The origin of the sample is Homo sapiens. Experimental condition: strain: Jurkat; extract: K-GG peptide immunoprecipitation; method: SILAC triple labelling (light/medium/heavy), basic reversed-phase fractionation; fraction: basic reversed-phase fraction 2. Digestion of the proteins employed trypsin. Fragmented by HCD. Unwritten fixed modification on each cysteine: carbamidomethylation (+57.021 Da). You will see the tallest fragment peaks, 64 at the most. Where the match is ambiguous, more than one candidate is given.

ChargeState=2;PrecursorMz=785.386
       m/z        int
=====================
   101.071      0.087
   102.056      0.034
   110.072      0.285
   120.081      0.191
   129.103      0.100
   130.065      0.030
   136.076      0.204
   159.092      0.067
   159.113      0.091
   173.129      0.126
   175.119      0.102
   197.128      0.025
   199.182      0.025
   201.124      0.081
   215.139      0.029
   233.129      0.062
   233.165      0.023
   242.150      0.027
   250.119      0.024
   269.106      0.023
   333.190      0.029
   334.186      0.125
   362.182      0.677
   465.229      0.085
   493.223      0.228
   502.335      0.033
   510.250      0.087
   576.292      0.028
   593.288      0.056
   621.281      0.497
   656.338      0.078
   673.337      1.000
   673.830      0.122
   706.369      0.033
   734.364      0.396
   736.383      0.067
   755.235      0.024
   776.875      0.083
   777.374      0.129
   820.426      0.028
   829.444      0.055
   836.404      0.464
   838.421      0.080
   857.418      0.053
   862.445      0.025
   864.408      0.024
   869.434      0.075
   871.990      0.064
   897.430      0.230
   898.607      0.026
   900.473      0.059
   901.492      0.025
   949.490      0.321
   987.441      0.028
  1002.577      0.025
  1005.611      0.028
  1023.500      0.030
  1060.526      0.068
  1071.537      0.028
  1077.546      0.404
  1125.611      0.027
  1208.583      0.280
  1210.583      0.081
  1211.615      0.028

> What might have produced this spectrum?
(pyro)-QLHMQLYPGWSAR - 99%

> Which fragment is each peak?
immonium Q	101.071
immonium H	110.072
immonium Y	136.076
immonium W	159.092
y1	175.119
a2	197.128
internal-QL	242.150
internal-HM	269.106
y3	333.190
a3	334.186
b3	362.182
a4	465.229
b4	493.223
internal-LHMQ	510.250
y5	576.292
a5	593.288
b5	621.281
y6	673.337
a6	706.369
b6	734.364
prec-NH3 2+	776.875
prec-NH3 2+ 13C	777.374
y7	836.404
a7	869.434
b7	897.430
y8	949.490
y9-NH3	1060.526
y9	1077.546
y10	1208.583

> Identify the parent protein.
Lymphoid enhancer-binding factor 1 (LEF1, Q9UJU2), residues 357 to 369 (other genes whose proteins hold it: 2).